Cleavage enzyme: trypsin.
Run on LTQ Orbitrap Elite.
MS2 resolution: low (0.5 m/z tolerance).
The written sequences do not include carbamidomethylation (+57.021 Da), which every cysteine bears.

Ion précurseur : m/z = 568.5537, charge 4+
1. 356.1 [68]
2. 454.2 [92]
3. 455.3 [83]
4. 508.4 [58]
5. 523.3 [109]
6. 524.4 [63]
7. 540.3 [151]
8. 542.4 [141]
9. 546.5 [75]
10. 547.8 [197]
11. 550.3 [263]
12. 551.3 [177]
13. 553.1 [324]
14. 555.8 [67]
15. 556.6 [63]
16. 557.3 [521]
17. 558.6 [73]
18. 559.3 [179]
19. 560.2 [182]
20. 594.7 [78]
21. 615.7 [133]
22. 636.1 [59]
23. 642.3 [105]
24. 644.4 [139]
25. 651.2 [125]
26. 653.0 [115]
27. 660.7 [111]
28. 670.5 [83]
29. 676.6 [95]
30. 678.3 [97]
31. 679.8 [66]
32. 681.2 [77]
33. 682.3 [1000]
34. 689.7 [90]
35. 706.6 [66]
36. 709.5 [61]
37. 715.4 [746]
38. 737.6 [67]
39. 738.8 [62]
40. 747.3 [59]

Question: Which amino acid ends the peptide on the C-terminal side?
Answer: Residue: arginine (R).

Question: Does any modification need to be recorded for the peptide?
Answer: No reportable modification.

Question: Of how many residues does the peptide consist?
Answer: Peptide length = 19 residues.

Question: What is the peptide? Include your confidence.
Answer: KVSIPRDIMIEELSHFSNR
Reliability: confident, 99%

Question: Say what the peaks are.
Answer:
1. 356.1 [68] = unassigned
2. 454.2 [92] = unassigned
3. 455.3 [83] = unassigned
4. 508.4 [58] = unassigned
5. 523.3 [109] = y4
6. 524.4 [63] = unassigned
7. 540.3 [151] = unassigned
8. 542.4 [141] = unassigned
9. 546.5 [75] = unassigned
10. 547.8 [197] = unassigned
11. 550.3 [263] = unassigned
12. 551.3 [177] = unassigned
13. 553.1 [324] = unassigned
14. 555.8 [67] = unassigned
15. 556.6 [63] = unassigned
16. 557.3 [521] = unassigned
17. 558.6 [73] = unassigned
18. 559.3 [179] = unassigned
19. 560.2 [182] = y9(2+)
20. 594.7 [78] = unassigned
21. 615.7 [133] = unassigned
22. 636.1 [59] = unassigned
23. 642.3 [105] = y5-H2O or b11(2+)
24. 644.4 [139] = unassigned
25. 651.2 [125] = unassigned
26. 653.0 [115] = unassigned
27. 660.7 [111] = unassigned
28. 670.5 [83] = unassigned
29. 676.6 [95] = unassigned
30. 678.3 [97] = unassigned
31. 679.8 [66] = unassigned
32. 681.2 [77] = unassigned
33. 682.3 [1000] = unassigned
34. 689.7 [90] = unassigned
35. 706.6 [66] = b12(2+)
36. 709.5 [61] = unassigned
37. 715.4 [746] = y18(3+)
38. 737.6 [67] = unassigned
39. 738.8 [62] = unassigned
40. 747.3 [59] = y6

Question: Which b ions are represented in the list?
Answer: b12.

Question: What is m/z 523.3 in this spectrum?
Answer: At m/z 523.3 the ion is y4, which denotes the last 4 residues (FSNR), charge 1+.